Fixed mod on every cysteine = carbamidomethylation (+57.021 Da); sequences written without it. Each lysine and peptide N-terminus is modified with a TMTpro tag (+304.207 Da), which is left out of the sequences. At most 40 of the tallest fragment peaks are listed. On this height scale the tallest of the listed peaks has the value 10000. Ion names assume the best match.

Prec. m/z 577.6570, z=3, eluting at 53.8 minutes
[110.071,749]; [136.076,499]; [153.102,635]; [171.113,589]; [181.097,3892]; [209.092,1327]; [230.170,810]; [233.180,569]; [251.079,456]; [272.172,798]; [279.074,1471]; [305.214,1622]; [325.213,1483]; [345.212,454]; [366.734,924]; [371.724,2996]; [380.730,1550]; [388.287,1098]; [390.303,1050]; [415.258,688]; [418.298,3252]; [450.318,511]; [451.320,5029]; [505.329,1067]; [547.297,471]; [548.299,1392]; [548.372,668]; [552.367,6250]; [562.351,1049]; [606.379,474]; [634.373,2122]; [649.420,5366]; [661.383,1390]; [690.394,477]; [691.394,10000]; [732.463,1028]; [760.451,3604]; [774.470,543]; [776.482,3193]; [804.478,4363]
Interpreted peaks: 451.320 is y(1), 552.367 is y(2), 649.420 is y(3), 325.213 is y(3)^2, 418.298 is b(1), 505.329 is b(2), 634.373 is b(3), 691.394 is b(4), 804.478 is b(5), 732.463 is y(4)-H3PO4, 366.734 is y(4)-H3PO4^2, 415.258 is y(5)-H3PO4^2, 390.303 is a(1), 606.379 is a(3), 776.482 is a(5), 171.113 is int(GL), 251.079 is int(PT(ph)-CO), 279.074 is int(PT(ph)), 305.214 is intact tag
Matches:
1. ISEGLPT(ph)PTK (confidence 0.99)
Modifications: phosphorylation on T7; Calculated mass: 1729.9512 Da; Error: -1.2 ppm; Backbone bonds with an ion: 8 of 9; Source protein: Retinoblastoma-associated protein (RB1, P06400); Location: 815-824; Taxon: Homo sapiens; Precursor neutral mass: 1729.949 Da; Order taken from the database: P6-T7

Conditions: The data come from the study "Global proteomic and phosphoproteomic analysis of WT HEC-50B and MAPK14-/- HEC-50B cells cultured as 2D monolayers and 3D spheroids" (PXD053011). Species sampled: Homo sapiens. Sample conditions: strain: HEC-50B; material: cells; time: 12 days culture; extract: phosphopeptides (Fe-NTA enrichment); mixed conditions: wild type and MAPK14 knockout, 2D monolayer and 3D spheroid; fraction: 1. The digest was prepared with trypsin. Instrument used: Orbitrap Exploris 480. Fragmentation used: HCD.